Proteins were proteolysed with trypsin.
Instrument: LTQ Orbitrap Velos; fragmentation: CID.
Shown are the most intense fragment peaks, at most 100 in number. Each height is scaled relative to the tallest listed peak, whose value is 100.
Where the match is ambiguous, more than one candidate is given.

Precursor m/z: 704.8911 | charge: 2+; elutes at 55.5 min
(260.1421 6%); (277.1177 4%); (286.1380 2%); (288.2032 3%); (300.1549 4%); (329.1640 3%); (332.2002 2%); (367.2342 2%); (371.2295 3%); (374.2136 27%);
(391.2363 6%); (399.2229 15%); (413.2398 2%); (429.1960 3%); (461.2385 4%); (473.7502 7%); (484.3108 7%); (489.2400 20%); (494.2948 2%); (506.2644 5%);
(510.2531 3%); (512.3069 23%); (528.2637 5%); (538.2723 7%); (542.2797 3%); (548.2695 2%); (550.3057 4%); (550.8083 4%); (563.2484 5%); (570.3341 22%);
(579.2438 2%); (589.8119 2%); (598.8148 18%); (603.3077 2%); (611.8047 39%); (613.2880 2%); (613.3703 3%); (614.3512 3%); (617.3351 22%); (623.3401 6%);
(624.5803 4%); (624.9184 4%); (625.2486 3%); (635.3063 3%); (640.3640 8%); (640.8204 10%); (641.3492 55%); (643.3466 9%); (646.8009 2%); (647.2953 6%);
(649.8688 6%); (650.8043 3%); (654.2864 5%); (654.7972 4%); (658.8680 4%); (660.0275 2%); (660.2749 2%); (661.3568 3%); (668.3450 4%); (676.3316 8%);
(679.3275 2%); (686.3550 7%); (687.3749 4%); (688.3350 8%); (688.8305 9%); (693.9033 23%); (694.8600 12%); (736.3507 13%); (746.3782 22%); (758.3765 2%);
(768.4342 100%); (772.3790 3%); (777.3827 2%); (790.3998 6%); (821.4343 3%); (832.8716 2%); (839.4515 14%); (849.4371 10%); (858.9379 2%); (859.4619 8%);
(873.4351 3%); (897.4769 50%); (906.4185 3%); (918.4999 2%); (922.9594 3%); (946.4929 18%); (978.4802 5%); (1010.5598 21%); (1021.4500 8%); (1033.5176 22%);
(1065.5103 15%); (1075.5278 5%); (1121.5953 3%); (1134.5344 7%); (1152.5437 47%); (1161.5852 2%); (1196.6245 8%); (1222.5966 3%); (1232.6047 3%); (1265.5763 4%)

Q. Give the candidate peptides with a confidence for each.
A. IVGEIQ(deam)PTPGQLR
Probability: 99%
Alternative assignments: nothing close

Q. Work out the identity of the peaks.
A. 288.20: y2, 570.33: y5, 768.43: y7, 897.48: y8, 1010.56: y9, 1196.62: y11, 598.81: y11++, 399.22: b4, 512.31: b5, 641.35: b6, 839.45: b8, 589.81: y11-H2O++, 494.29: b5-H2O, 623.34: b6-H2O, 821.43: b8-H2O, 918.50: b9-H2O, 371.23: a4, 484.31: a5, 286.14: int(VGE), 300.15: int(GEI), 429.20: int(GEIQ(deam))

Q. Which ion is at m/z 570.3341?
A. The ion y5 gives the peak at m/z 570.3341; it corresponds to the last 5 residues (PGQLR), charge 1+.